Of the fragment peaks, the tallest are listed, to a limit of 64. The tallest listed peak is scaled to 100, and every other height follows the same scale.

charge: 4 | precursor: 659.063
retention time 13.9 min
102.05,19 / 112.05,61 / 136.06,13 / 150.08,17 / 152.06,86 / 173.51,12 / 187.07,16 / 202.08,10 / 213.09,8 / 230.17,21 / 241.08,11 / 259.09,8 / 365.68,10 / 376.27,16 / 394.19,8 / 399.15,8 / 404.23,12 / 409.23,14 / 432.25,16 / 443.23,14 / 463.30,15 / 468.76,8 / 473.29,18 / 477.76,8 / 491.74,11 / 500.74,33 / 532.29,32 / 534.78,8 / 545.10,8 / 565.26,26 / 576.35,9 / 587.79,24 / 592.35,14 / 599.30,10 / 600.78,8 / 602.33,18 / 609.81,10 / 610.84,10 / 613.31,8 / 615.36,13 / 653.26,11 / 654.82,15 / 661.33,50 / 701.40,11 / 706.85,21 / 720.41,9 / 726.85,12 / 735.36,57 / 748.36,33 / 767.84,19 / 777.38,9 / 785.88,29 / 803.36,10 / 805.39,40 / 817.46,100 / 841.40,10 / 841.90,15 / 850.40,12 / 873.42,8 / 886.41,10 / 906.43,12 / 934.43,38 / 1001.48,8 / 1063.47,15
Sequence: [TMT6plex]-SSQESGEETGSQENHPQESK[TMT6plex] (secure, 99%)
Modified residues: a TMT 6/10/11-plex tag on the N-terminus and a TMT 6/10/11-plex tag on K20; Molecular formula: C100[13C]8H171N29[15N]2O45; Monoisotopic mass: 2632.2254 Da; Matched intensity: 56%; Backbone bonds with an ion: 17 of 19; Species: Homo sapiens; Measured neutral mass: 2632.223 Da; Residues the ladder does not order: S1-S2, S11-Q12
Ions assigned: 102.05 [immonium E] | 187.07 [internal-GE] | 230.17 [tag ion] | 241.08 [internal-EE-H2O] | 259.09 [internal-EE] | 376.27 [y_1] | 404.23 [b_2] | 409.23 [y_5++] | 463.30 [y_2] | 468.76 [y_6-H2O++] | 477.76 [y_6++] | 532.29 [b_3] | 534.78 [y_7++] | 592.35 [y_3] | 599.30 [y_8++] | 654.82 [y_9-NH3++] | 661.33 [b_4] | 706.85 [y_10++] | 720.41 [y_4] | 726.85 [y_11-NH3++] | 735.36 [y_11++] | 748.36 [b_5] | 785.88 [y_12++] | 805.39 [b_6] | 817.46 [y_5] | 841.40 [y_13-H2O++] | 841.90 [y_13-H2O++ isotope] | 850.40 [y_13++] | 906.43 [a_7] | 934.43 [b_7] | 1063.47 [b_8]

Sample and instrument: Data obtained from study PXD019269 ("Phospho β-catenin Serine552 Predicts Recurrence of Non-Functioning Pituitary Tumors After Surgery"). The sample was sourced from Homo sapiens. The sample: material: pituitary tumour tissue; clinical group: non-functioning pituitary tumour; extract: TiO2 phosphopeptide enrichment; tmt channels: non-invasive/non-recurrent (126), invasive (127, 129), recurrent (130); fraction: bRPLC fraction 4. Enzyme used for proteolysis: trypsin. Acquired on LTQ Orbitrap with HCD.